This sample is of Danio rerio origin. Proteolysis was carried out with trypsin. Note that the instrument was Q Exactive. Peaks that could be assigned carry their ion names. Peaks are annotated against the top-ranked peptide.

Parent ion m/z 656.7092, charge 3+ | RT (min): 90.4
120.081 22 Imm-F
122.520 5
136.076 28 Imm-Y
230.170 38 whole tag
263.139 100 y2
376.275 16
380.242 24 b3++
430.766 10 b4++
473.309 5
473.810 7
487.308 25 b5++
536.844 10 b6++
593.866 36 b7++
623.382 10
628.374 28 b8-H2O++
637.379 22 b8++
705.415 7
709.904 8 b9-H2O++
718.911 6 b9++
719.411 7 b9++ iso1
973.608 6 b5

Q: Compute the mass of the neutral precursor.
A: With 1.00728 as the proton mass, (m/z − 1.00728) × 3 = 1967.106 Da.

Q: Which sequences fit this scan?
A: [+229.1629]-GK[+229.1629]DTIVNSYLGVPF
Estimated confidence: firm, 99%
Other contenders: none

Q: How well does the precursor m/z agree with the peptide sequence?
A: The m/z should be 656.7117 in theory, so the error is -3.9 ppm.

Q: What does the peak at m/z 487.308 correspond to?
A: mz=487.308; ion=b5++; description=the first 5 residues (GKDTI), charge 2+